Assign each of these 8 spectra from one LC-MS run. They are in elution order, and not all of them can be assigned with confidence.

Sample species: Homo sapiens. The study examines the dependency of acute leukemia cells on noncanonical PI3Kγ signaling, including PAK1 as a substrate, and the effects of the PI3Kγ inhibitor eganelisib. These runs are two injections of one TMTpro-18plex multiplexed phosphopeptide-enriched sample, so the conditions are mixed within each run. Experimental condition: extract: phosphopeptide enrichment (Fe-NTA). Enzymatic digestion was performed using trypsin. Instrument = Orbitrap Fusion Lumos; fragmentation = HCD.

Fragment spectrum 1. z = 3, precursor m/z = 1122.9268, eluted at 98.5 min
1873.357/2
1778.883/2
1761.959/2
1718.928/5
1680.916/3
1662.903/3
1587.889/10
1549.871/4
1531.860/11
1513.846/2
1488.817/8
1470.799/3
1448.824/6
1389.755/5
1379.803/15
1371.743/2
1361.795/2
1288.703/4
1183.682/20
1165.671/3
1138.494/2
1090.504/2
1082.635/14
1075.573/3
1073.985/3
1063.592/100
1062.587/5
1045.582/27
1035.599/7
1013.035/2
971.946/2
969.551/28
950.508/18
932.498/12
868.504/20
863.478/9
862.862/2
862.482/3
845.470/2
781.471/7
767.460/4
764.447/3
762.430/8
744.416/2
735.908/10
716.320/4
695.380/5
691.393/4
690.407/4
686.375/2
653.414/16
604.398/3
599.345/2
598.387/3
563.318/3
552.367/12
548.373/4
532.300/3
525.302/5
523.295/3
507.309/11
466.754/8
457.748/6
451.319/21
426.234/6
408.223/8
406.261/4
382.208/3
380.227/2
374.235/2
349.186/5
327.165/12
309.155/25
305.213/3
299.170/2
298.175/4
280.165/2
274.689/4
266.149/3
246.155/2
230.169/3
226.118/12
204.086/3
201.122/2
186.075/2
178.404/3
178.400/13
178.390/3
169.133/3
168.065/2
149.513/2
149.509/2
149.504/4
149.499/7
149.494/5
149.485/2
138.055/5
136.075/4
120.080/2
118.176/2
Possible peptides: {"[TMTpro]-TTPSATSLPQTVVMTS[Phospho]PVTLTSQTTK[TMTpro] with an M+1 precursor": 0.98}
Chemical formula: C130[13C]14H248N31[15N]4O51PS | Monoisotopic mass: 3364.7698 Da | Explained intensity: 70%
Annotation: 451.319 [y1 +K[TMTpro]] | 552.367 [y2 +T] | 653.414 [y3 +T] | 781.471 [y4 +Q] | 868.504 [y5 +S] | 969.551 [y6 +T] | 1082.635 [y7 +L] | 1183.682 [y8 +T] | 1379.803 [y10 +PV] | 690.407 [y10 2+] | 1778.883 [y13 +MTS[Phospho]] | 406.261 [b1 +[TMTpro]-T] | 507.309 [b2 +T] | 691.393 [b4 +PS] | 762.430 [b5 +A] | 863.478 [b6 +T] | 950.508 [b7 +S] | 1063.592 [b8 +L] | 1288.703 [b10 +PQ] | 1389.755 [b11 +T] | 1488.817 [b12 +V] | 1587.889 [b13 +V] | 1718.928 [b14 +M] | 764.447 [y4-NH3] | 1165.671 [y8-H2O] | 1361.795 [y10-H2O] | 1448.824 [y11-H3PO4] | 1549.871 [y12-H3PO4] | 1680.916 [y13-H3PO4] | 744.416 [b5-H2O] | 845.470 [b6-H2O] | 932.498 [b7-H2O] | 1045.582 [b8-H2O] | 1371.743 [b11-H2O] | 1470.799 [b12-H2O] | 1035.599 [a8] | 201.122 [int SL] | 226.118 [int PQ] | 280.165 [int SLP-H2O] | 298.175 [int SLP] | 309.155 [int PQT-H2O] | 327.165 [int PQT] | 426.234 [int SLPQ] | 525.302 [int PQTVV] | 305.213 [whole tag]

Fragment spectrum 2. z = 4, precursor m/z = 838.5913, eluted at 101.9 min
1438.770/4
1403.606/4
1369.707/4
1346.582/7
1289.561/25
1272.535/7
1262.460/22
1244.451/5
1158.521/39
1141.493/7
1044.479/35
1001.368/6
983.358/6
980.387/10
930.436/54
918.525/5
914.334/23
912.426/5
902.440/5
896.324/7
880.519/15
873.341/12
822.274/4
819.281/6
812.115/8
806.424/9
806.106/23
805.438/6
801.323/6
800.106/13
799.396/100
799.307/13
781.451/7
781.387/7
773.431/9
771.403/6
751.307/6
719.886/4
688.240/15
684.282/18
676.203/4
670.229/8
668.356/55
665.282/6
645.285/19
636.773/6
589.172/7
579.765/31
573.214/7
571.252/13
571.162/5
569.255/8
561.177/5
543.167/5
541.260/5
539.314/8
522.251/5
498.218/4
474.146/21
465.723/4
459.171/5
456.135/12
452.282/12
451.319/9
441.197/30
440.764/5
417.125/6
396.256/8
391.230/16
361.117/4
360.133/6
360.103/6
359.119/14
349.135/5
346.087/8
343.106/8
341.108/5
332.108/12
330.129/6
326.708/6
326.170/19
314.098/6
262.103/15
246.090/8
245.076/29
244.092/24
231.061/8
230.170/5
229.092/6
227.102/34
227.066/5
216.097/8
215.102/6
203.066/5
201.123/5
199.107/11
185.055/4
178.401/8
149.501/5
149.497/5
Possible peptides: {"[TMTpro]-FSEMMNNMGGDEDVDLPEVDGADDDSQD": 0.99}
Chemical formula: C128[13C]7H204N32[15N]2O59S3 | Monoisotopic mass: 3350.3346 Da | Precursor mass error: +0.5 ppm | Explained intensity: 60%
Annotation: 262.103 [y2 +QD] | 349.135 [y3 +S] | 822.274 [y8] | 1262.460 [y12] | 452.282 [b1 +[TMTpro]-F] | 539.314 [b2 +S] | 668.356 [b3 +E] | 799.396 [b4 +M] | 930.436 [b5 +M] | 1044.479 [b6 +N] | 1158.521 [b7 +N] | 1289.561 [b8 +M] | 1346.582 [b9 +G] | 1403.606 [b10 +G] | 244.092 [y2-H2O] | 245.076 [y2-NH3] | 332.108 [y3-NH3] | 561.177 [y5-H2O] | 676.203 [y6-H2O] | 1244.451 [y12-H2O] | 781.387 [b4-H2O] | 912.426 [b5-H2O] | 1141.493 [b7-NH3] | 1272.535 [b8-NH3] | 771.403 [a4] | 902.440 [a5] | 185.055 [int DS-H2O] | 199.107 [int PE-CO] | 203.066 [int DS] | 215.102 [int DV] | 216.097 [int SQ] | 227.102 [int PE] | 229.092 [int NN] | 231.061 [int DD] | 246.090 [int MN] | 326.170 [int DLP] | 330.129 [int DVD] | 346.087 [int DDD] | 359.119 [int GGDE] | 360.103 [int DED] | 360.133 [int MNN] | 361.117 [int MGGD] | 417.125 [int GDED] | 441.197 [int PEVD] | 459.171 [int DEDV] | 498.218 [int PEVDG] | 569.255 [int PEVDGA]

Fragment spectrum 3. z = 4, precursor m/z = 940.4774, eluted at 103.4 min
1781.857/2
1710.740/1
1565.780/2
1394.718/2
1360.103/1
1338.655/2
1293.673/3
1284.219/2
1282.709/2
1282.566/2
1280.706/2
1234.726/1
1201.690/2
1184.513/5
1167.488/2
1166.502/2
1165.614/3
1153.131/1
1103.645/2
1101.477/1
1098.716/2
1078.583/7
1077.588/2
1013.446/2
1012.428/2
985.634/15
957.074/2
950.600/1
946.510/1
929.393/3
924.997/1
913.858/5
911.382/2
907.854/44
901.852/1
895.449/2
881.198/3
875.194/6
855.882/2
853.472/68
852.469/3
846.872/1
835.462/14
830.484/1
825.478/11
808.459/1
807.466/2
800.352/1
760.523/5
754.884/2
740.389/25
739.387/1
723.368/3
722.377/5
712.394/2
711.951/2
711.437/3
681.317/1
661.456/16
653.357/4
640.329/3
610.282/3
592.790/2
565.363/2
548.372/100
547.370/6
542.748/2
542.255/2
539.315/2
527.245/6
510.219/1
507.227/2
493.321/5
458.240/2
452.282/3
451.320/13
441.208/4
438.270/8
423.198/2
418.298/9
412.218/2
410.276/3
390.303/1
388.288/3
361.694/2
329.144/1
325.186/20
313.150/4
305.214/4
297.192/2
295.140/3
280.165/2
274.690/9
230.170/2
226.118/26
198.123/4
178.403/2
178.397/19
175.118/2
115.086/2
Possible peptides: {"[TMTpro]-FSNSIPQSQTGNSETAT[Phospho]PTNVDLPQVIPK[TMTpro]": 0.65, "[TMTpro]-FSNSIPQSQTGNSET[Phospho]ATPTNVDLPQVIPK[TMTpro]": 0.10, "[TMTpro]-FSNSIPQSQTGNSETATPT[Phospho]NVDLPQVIPK[TMTpro]": 0.10, "[TMTpro]-FSNSIPQSQTGNS[Phospho]ETATPTNVDLPQVIPK[TMTpro]": 0.05}
The peaks do not settle the modification site.
Annotation, taking the likeliest candidate: 451.320 [y1 +K[TMTpro]] | 548.372 [y2 +P] | 274.690 [y2 2+] | 661.456 [y3 +I] | 760.523 [y4 +V] | 985.634 [y6 +PQ] | 493.321 [y6 2+] | 1098.716 [y7 +L] | 452.282 [b1 +[TMTpro]-F] | 539.315 [b2 +S] | 653.357 [b3 +N] | 740.389 [b4 +S] | 853.472 [b5 +I] | 1078.583 [b7 +PQ] | 1165.614 [b8 +S] | 1293.673 [b9 +Q] | 1394.718 [b10 +T] | 1565.780 [b12 +GN] | 1781.857 [b14 +SE] | 722.377 [b4-H2O] | 723.368 [b4-NH3] | 835.462 [b5-H2O] | 712.394 [a4] | 825.478 [a5] | 198.123 [int PQ-CO] | 226.118 [int PQ] | 295.140 [int PQS-H2O] | 313.150 [int PQS] | 325.186 [int PQV] | 329.144 [int NVD] | 412.218 [int NSIP] | 438.270 [int LPQV] | 441.208 [int PQSQ] | 527.245 [int PTNVD] | 542.255 [int PQSQT] | 640.329 [int PTNVDL] | 305.214 [whole tag]

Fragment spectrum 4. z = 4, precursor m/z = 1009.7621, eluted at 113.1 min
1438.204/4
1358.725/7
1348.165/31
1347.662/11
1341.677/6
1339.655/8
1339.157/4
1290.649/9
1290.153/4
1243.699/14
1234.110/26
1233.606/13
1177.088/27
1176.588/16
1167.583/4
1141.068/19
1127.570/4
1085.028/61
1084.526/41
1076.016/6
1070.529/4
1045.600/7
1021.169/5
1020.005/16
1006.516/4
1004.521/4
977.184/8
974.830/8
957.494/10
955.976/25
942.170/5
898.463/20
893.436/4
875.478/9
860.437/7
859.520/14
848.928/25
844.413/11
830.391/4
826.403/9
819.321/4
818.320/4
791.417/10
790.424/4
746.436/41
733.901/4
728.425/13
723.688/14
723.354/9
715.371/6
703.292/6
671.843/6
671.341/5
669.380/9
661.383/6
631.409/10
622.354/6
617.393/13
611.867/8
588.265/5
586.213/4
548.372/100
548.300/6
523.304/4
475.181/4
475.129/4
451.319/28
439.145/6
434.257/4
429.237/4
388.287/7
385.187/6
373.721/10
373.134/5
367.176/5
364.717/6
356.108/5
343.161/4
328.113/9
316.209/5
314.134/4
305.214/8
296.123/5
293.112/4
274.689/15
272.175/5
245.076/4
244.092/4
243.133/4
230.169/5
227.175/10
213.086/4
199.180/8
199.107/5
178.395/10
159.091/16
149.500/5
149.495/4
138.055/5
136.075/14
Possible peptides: {"[TMTpro]-ENIEK[TMTpro]DEDDVDQELANIDPTWIES[Phospho]PK[TMTpro] with an M+1 precursor": 0.90}
Chemical formula: C154[13C]21H276N35[15N]6O64P | Monoisotopic mass: 4033.9867 Da | Explained intensity: 76%
Annotation: 451.319 [y1 +K[TMTpro]] | 548.372 [y2 +P] | 274.689 [y2 2+] | 715.371 [y3 +S[Phospho]] | 844.413 [y4 +E] | 957.494 [y5 +I] | 1341.677 [y8 +PTW] | 671.341 [y8 2+] | 434.257 [b1 +[TMTpro]-E] | 548.300 [b2 +N] | 661.383 [b3 +I] | 790.424 [b4 +E] | 611.867 [b5 2+ +K[TMTpro]] | 669.380 [b6 2+ +D] | 733.901 [b7 2+ +E] | 791.417 [b8 2+ +D] | 848.928 [b9 2+ +D] | 898.463 [b10 2+ +V] | 955.976 [b11 2+ +D] | 1020.005 [b12 2+ +Q] | 1084.526 [b13 2+ +E] | 1141.068 [b14 2+ +L] | 1176.588 [b15 2+ +A] | 1233.606 [b16 2+ +N] | 1290.153 [b17 2+ +I] | 1347.662 [b18 2+ +D] | 617.393 [y3-H3PO4] | 746.436 [y4-H3PO4] | 826.403 [y4-H2O] | 373.721 [y4-H3PO4 2+] | 859.520 [y5-H3PO4] | 1045.600 [y6-H3PO4] | 523.304 [y6-H3PO4 2+] | 1243.699 [y8-H3PO4] | 622.354 [y8-H3PO4 2+] | 1358.725 [y9-H3PO4] | 1076.016 [b13-NH3 2+] | 1167.583 [b15-H2O 2+] | 1339.157 [b18-NH3 2+] | 1438.204 [b20-NH3 2+] | 199.107 [int PT] | 213.086 [int DP] | 243.133 [int IE] | 244.092 [int DQ] | 245.076 [int DE] | 296.123 [int DPT-H2O] | 314.134 [int DPT] | 343.161 [int VDQ] | 367.176 [int PTW-H2O] | 373.134 [int DQE] | 385.187 [int PTW] | 475.129 [int DEDD] | 159.091 [immonium W] | 305.214 [whole tag] | 671.843 [y8 2+ M+1] | 1085.028 [b13 2+ M+1] | 1177.088 [b15 2+ M+1] | 1234.110 [b16 2+ M+1] | 1290.649 [b17 2+ M+1] | 1339.655 [b18-NH3 2+ M+1] | 1348.165 [b18 2+ M+1]

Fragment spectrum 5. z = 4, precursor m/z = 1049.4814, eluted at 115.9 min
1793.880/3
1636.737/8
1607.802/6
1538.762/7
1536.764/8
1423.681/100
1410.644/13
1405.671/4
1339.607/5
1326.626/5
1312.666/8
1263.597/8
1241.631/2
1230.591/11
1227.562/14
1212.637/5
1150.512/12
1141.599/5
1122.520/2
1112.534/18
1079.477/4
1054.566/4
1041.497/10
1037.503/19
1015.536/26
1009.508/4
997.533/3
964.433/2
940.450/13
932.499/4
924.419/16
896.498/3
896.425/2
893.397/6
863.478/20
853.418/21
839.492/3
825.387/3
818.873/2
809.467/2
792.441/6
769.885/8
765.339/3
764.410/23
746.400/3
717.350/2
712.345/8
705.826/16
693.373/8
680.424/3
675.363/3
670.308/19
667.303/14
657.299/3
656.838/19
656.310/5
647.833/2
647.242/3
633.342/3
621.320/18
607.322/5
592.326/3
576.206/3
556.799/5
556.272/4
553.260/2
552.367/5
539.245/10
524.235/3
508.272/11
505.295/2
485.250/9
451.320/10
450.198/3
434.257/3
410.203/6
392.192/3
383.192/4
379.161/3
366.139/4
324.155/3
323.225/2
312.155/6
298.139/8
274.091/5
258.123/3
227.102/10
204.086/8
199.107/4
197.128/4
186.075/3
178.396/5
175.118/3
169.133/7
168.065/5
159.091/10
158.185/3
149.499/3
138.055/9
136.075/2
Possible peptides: {"[TMTpro]-EASTAVS[Phospho]T[Phospho]PEAPEPPSQEQWAIPVDATSPVGDFYR with an M+1 precursor": 0.99}
Chemical formula: C173[13C]7H272N42[15N]2O67P2 | Monoisotopic mass: 4192.8880 Da | Explained intensity: 55%
Annotation: 175.118 [y1 +R] | 485.250 [y3 +FY] | 657.299 [y5 +GD] | 853.418 [y7 +PV] | 940.450 [y8 +S] | 1041.497 [y9 +T] | 1112.534 [y10 +A] | 1227.562 [y11 +D] | 1326.626 [y12 +V] | 1423.681 [y13 +P] | 712.345 [y13 2+] | 1536.764 [y14 +I] | 1607.802 [y15 +A] | 1793.880 [y16 +W] | 1230.591 [y22 2+] | 434.257 [b1 +[TMTpro]-E] | 505.295 [b2 +A] | 592.326 [b3 +S] | 693.373 [b4 +T] | 764.410 [b5 +A] | 863.478 [b6 +V] | 1405.671 [y13-H2O] | 675.363 [b4-H2O] | 746.400 [b5-H2O] | 932.499 [b7-H3PO4] | 1339.607 [b10-H3PO4] | 1410.644 [b11-H3PO4] | 1636.737 [b13-H3PO4] | 169.133 [int PV-CO] | 197.128 [int PV] | 199.107 [int PE-CO] | 227.102 [int PE] | 258.123 [int WA] | 298.139 [int PEA] | 312.155 [int PVD] | 324.155 [int PEP] | 383.192 [int PVDA] | 410.203 [int PPSQ] | 524.235 [int PEAPE] | 539.245 [int PPSQE] | 667.303 [int PPSQEQ] | 136.075 [immonium Y] | 159.091 [immonium W]

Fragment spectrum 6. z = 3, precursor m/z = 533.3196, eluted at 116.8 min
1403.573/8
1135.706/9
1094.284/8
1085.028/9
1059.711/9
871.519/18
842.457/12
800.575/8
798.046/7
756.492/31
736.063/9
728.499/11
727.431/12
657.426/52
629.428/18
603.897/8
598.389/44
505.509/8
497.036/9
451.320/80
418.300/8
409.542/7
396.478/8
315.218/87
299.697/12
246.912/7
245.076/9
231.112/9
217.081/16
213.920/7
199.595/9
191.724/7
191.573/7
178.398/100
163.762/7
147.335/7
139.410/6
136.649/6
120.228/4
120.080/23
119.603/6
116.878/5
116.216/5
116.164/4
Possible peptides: {"[TMTpro]-LGS[Dehydrated]LVDEFK[TMTpro]": 0.85}
Chemical formula: C62[13C]14H122N12[15N]4O20 | Monoisotopic mass: 1596.9372 Da | Precursor mass error: -0.2 ppm | Explained intensity: 44%
Annotation: 451.320 [y1 +K[TMTpro]] | 598.389 [y2 +F] | 299.697 [y2 2+] | 727.431 [y3 +E] | 842.457 [y4 +D] | 418.300 [b1 +[TMTpro]-L] | 657.426 [b4 +GS[Dehydrated]L] | 756.492 [b5 +V] | 871.519 [b6 +D] | 629.428 [a4] | 728.499 [a5] | 120.080 [immonium F]

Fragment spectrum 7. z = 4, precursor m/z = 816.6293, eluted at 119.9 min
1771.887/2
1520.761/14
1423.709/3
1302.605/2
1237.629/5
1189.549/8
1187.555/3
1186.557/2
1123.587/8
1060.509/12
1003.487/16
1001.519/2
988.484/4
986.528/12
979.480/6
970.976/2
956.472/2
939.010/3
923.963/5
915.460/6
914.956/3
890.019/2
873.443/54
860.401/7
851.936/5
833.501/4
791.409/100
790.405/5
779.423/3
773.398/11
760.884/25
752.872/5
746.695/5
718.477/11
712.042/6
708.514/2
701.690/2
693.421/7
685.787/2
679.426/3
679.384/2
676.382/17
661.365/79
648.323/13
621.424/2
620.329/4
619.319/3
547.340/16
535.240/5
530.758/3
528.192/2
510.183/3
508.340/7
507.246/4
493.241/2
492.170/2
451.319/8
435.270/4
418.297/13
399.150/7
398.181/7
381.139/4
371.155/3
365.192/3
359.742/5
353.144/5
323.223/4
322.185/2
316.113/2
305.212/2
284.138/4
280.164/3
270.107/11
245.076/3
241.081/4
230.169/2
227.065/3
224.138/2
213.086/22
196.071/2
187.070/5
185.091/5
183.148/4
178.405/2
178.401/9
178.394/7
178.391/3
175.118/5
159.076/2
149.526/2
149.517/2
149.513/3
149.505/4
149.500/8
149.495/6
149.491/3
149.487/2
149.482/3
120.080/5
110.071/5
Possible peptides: {"[TMTpro]-LEEDPDGEEGSS[Phospho]IPWNHLPDPEIFR with an M+1 precursor": 0.85, "[TMTpro]-LEEDPDGEEGS[Phospho]SIPWNHLPDPEIFR with an M+1 precursor": 0.15}
The peaks do not settle the modification site.
Chemical formula: C135[13C]7H210N33[15N]2O51P | Monoisotopic mass: 3261.4828 Da | Explained intensity: 70%
Annotation, taking the likeliest candidate: 175.118 [y1 +R] | 322.185 [y2 +F] | 435.270 [y3 +I] | 661.365 [y5 +PE] | 873.443 [y7 +PD] | 986.528 [y8 +L] | 1123.587 [y9 +H] | 1237.629 [y10 +N] | 619.319 [y10 2+] | 1423.709 [y11 +W] | 1520.761 [y12 +P] | 760.884 [y12 2+] | 418.297 [b1 +[TMTpro]-L] | 547.340 [b2 +E] | 676.382 [b3 +E] | 791.409 [b4 +D] | 1003.487 [b6 +PD] | 1060.509 [b7 +G] | 1189.549 [b8 +E] | 851.936 [y14-H3PO4 2+] | 923.963 [y16-H3PO4 2+] | 988.484 [y17-H3PO4 2+] | 1187.555 [y21-H3PO4 2+] | 773.398 [b4-H2O] | 159.076 [int GE-CO] | 185.091 [int DP-CO] | 187.070 [int GE] | 213.086 [int DP] | 227.065 [int ED-H2O] | 245.076 [int ED] | 270.107 [int PDG] | 284.138 [int PW] | 316.113 [int GEE] | 365.192 [int NHL] | 398.181 [int PWN] | 399.150 [int PDGE] | 528.192 [int PDGEE] | 535.240 [int PWNH] | 648.323 [int PWNHL] | 110.071 [immonium H] | 120.080 [immonium F] | 305.212 [whole tag]

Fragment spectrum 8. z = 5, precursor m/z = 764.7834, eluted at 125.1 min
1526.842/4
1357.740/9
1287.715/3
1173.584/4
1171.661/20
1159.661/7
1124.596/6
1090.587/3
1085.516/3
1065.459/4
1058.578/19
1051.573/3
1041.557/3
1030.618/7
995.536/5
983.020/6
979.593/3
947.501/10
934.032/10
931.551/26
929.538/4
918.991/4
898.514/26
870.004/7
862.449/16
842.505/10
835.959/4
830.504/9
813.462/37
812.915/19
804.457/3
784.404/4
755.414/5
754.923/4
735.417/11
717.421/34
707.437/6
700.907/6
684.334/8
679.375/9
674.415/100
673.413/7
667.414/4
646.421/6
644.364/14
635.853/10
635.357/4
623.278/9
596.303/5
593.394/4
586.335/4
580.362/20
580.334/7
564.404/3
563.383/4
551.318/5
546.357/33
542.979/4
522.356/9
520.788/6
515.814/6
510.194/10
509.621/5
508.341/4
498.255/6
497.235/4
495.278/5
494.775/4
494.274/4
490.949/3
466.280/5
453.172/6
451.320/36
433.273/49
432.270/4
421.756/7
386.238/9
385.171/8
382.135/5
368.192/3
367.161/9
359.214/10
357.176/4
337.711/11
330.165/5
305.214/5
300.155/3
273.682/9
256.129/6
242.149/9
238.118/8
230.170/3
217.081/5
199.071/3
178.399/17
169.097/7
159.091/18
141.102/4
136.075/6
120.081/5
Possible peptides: {"[TMTpro]-QLQPASELWSS[Phospho]DGAAGLVGS[Phospho]LQEVTIHEK[TMTpro] with an M+1 precursor": 0.60, "[TMTpro]-QLQPASELWS[Phospho]SDGAAGLVGS[Phospho]LQEVTIHEK[TMTpro] with an M+1 precursor": 0.35}
The peaks do not settle the modification site.
Annotation, taking the likeliest candidate: 451.320 [y1 +K[TMTpro]] | 580.362 [y2 +E] | 717.421 [y3 +H] | 359.214 [y3 2+] | 830.504 [y4 +I] | 931.551 [y5 +T] | 466.280 [y5 2+] | 1030.618 [y6 +V] | 515.814 [y6 2+] | 1159.661 [y7 +E] | 580.334 [y7 2+] | 1287.715 [y8 +Q] | 644.364 [y8 2+] | 700.907 [y9 2+ +L] | 784.404 [y10 2+ +S[Phospho]] | 812.915 [y11 2+ +G] | 862.449 [y12 2+ +V] | 918.991 [y13 2+ +L] | 947.501 [y14 2+ +G] | 983.020 [y15 2+ +A] | 433.273 [b1 +[TMTpro]-Q] | 546.357 [b2 +L] | 674.415 [b3 +Q] | 842.505 [b5 +PA] | 929.538 [b6 +S] | 1058.578 [b7 +E] | 1171.661 [b8 +L] | 1357.740 [b9 +W] | 635.357 [y8-H2O 2+] | 635.853 [y8-NH3 2+] | 735.417 [y10-H3PO4 2+] | 1526.842 [y11-H3PO4] | 813.462 [y12-H3PO4 2+] | 870.004 [y13-H3PO4 2+] | 898.514 [y14-H3PO4 2+] | 934.032 [y15-H3PO4 2+] | 1041.557 [b7-NH3] | 646.421 [a3] | 141.102 [int PA-CO] | 169.097 [int PA] | 199.071 [int SE-H2O] | 217.081 [int SE] | 238.118 [int PAS-H2O] | 242.149 [int LQ] | 256.129 [int PAS] | 330.165 [int SEL] | 357.176 [int QEV] | 385.171 [int PASE] | 498.255 [int PASEL] | 684.334 [int PASELW] | 159.091 [immonium W] | 305.214 [whole tag]